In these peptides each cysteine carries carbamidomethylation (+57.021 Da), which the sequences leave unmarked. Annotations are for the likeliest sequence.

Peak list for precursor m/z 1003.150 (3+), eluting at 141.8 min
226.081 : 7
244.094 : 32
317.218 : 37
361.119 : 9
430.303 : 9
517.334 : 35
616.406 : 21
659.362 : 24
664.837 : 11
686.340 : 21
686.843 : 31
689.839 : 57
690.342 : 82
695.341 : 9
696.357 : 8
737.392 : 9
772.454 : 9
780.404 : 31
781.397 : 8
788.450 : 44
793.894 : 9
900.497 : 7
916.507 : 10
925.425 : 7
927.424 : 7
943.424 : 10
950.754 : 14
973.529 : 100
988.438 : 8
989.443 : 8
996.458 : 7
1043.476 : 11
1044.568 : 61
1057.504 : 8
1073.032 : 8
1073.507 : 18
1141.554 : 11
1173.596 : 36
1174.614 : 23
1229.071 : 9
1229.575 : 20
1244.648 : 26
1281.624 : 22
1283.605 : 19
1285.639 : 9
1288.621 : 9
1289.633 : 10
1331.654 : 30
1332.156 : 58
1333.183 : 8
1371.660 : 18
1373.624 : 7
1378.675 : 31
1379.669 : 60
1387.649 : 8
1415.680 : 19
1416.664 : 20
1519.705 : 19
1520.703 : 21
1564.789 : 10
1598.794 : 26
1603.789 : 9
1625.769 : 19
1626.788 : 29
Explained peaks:
317.218 y3
430.303 y4
517.334 y5
616.406 y6
788.450 y8
916.507 y9
973.529 y10
1044.568 y11
1173.596 y12
1244.648 y13
1519.705 y15
780.404 b7
1141.554 b10
1288.621 b11
695.341 b12²⁺
1603.789 b14
1387.649 y14-NH3
925.425 y18-NH3²⁺
1057.504 y20-NH3²⁺
1371.660 b12-H2O
686.340 b12-H2O²⁺
361.119 int. CAE
686.843 b12-H2O²⁺+i
1289.633 b11+i
1520.703 y15+i
Leading candidate: [Carbamyl]-TGLKAHEPTYFTVDCAEAGQGDVSIGIK 95%
PTMs: carbamylation on the N-terminus | Calculated mass: 3006.4393 Da | Source protein: Filamin-A (FLNA, P21333) | Organism: Homo sapiens

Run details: The sample under study is from Homo sapiens. Sample details: material: saphenous vein tissue; clinical group: varicose vein; extract: 4 M guanidine hydrochloride extract. The peptides come from proteins digested with trypsin. Fragmentation by HCD.